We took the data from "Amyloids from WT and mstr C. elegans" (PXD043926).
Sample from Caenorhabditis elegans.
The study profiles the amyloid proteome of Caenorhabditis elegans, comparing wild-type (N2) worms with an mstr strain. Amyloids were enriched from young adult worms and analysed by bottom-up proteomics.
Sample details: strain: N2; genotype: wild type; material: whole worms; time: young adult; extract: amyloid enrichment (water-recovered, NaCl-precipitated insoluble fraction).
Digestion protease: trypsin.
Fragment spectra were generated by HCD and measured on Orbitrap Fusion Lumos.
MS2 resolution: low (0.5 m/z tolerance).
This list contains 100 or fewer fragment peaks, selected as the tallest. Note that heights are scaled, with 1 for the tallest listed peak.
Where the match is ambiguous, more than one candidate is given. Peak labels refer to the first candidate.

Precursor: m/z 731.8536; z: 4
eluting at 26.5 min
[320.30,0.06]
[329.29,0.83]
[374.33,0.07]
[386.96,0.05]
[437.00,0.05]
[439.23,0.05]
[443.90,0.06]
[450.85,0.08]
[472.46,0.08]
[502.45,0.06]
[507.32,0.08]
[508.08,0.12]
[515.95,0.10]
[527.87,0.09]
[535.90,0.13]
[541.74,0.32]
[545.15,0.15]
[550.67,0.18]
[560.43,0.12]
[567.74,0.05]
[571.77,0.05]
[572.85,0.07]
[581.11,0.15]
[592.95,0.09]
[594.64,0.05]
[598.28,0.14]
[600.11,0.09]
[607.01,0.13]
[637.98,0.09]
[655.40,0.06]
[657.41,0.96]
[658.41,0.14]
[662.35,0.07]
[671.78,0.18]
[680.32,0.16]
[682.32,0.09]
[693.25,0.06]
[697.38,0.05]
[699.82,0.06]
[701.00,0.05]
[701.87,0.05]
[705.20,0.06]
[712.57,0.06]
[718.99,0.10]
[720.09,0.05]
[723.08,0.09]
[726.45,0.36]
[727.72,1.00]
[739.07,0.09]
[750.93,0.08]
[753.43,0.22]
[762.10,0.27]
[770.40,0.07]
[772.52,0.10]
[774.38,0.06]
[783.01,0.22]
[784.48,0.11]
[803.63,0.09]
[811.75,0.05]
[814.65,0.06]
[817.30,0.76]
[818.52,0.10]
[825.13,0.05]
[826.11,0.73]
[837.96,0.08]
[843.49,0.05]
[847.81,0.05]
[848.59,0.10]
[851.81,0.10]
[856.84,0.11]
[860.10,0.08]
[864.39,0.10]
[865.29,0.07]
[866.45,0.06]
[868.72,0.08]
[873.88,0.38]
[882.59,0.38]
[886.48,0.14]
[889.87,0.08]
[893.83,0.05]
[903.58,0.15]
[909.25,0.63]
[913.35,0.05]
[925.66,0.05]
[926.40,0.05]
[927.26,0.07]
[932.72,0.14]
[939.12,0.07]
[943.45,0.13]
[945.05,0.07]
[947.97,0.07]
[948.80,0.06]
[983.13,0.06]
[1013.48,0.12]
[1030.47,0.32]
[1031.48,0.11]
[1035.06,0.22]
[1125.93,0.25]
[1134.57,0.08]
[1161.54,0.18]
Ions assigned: 329.29 (y6++), 472.46 (y9++), 515.95 (y10++), 560.43 (y5), 607.01 (b10++), 637.98 (y12++), 657.41 (y6), 658.41 (y6 isotope), 680.32 (b11++ or b17+++), 727.72 (parent-H2O++++), 762.10 (b12++), 772.52 (y7), 826.11 (b13++), 856.84 (y15++), 882.59 (b14++), 886.48 (y8), 909.25 (y23+++), 943.45 (y9), 947.97 (b15++), 1013.48 (y10-NH3), 1030.47 (y10), 1031.48 (y10 isotope), 1134.57 (b19++ or y19-H2O++), 1161.54 (y11)
ID: QAPGERC[+57.0215]YHIFYQIMSGNDPSLRGK (confidence 0.99)
PTMs: carbamidomethylation on C7; Elemental formula: C127H194N38O38S2; Calculated mass: 2923.3858 Da; Intensity explained: 46%; Bonds covered: 11 of 24; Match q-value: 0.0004; Order not shown by the fragments: Q1-A2, P3-I10, F11-Y12, S21-K25